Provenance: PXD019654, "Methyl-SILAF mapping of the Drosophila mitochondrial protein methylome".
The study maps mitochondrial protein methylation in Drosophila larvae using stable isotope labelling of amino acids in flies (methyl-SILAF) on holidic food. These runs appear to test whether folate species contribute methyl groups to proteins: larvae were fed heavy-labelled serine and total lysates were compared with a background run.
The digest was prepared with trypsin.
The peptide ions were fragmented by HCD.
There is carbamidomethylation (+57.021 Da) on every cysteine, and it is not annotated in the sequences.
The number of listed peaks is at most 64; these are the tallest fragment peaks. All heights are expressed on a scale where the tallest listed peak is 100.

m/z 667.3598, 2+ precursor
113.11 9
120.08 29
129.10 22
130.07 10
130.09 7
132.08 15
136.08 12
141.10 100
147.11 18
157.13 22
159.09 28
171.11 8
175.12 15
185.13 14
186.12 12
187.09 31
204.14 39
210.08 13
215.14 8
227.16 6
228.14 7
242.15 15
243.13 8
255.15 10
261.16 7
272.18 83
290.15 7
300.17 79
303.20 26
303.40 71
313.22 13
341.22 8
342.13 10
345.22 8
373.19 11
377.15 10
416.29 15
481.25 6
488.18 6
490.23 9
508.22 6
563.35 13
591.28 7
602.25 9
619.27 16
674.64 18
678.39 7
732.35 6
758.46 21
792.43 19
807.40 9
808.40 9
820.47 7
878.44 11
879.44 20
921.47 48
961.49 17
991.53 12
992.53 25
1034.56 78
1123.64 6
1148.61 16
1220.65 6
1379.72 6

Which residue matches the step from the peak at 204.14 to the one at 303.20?
Taking the difference yields 99.06, in agreement with valine (V), residue mass 99.07.

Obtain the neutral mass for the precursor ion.
It is 1332.705 Da, since (m/z − 1.00728) × 2 gives that value.

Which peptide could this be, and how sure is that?
LWLENDFLVGK (fairly confident, 90%)

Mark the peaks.
120.08 is imm F; 129.10 is y1-H2O; 130.09 is y1-NH3; 147.11 is y1; 159.09 is imm W; 186.12 is y2-H2O; 204.14 is y2; 215.14 is int LE-CO; 243.13 is int LE; 261.16 is int FL; 272.18 is a2; 300.17 is b2; 303.20 is y3; 377.15 is int NDF; 416.29 is y4; 490.23 is int NDFL; 563.35 is y5; 678.39 is y6; 792.43 is y7; 921.47 is y8; 1034.56 is y9; 1220.65 is y10